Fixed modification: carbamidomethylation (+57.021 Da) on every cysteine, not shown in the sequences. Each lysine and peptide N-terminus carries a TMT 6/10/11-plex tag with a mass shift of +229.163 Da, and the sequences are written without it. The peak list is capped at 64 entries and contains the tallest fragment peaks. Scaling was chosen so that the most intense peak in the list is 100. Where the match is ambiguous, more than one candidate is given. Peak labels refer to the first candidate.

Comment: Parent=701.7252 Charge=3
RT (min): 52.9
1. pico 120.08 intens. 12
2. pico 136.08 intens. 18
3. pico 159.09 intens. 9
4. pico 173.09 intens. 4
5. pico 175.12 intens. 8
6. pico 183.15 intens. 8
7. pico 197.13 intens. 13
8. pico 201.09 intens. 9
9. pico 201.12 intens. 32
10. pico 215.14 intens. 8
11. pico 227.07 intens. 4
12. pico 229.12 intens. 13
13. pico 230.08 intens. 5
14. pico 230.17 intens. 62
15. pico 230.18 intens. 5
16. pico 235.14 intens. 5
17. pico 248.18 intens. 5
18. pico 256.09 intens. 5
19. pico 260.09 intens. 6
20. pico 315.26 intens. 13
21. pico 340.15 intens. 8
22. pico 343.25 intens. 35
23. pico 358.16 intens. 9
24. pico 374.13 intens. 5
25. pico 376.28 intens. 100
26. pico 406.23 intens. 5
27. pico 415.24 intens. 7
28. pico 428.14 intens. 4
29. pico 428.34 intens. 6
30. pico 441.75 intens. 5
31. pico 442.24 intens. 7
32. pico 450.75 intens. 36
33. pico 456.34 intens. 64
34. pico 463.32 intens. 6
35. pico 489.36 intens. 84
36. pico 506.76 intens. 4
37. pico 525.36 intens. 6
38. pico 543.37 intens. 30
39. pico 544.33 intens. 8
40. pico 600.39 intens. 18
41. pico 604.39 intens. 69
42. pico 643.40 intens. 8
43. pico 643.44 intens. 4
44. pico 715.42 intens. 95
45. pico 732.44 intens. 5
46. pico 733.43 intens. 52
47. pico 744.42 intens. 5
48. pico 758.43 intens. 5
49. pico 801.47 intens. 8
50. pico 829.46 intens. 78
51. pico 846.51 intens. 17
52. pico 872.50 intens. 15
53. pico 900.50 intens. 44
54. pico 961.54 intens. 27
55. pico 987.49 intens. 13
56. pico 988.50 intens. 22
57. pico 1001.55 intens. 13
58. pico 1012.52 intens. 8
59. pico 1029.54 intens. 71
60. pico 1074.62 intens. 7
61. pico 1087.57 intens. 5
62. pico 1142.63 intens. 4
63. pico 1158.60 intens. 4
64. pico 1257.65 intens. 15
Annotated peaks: y1 +K at 376.28 | y2 +L at 489.36 | y3 +D at 604.39 | y4 +E at 733.43 | y5 +L at 846.51 | y6 +D at 961.54 | y7 +I at 1074.62 | b1 +L at 343.25 | b2 +I at 456.34 | b3 +S at 543.37 | b4 +G at 600.39 | b5 +D at 715.42 | b6 +N at 829.46 | b7 +A at 900.50 | b8 +E at 1029.54 | b9 +I at 1142.63 | b10 +D at 1257.65 | b3-H2O at 525.36 | b8-NH3 at 1012.52 | a1 at 315.26 | a2 at 428.34 | a6 at 801.47 | a7 at 872.50 | a8 at 1001.55 | int. AE-CO at 173.09 | int. AE at 201.09 | int. IS at 201.12 | int. ID at 229.12 | int. DN at 230.08 | int. SGD at 260.09 | int. EID-H2O at 340.15 | int. EID at 358.16 | int. SGDN at 374.13 | whole tag at 230.17
Suggested sequence: LISGDNAEIDLEDLK
Certainty: almost certain, 99%
Lower-ranked matches: -
Calculated monoisotopic mass: 2102.1513 Da; Intensity explained: 80%; Bonds covered: 14 of 14; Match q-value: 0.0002

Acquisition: Organism(s): Rattus norvegicus. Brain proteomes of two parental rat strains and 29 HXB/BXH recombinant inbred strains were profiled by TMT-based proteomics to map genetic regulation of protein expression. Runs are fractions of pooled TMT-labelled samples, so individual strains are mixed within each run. Recorded for this sample: material: whole brain. The digestion used trypsin. MS/MS on Orbitrap Fusion, fragmentation by HCD.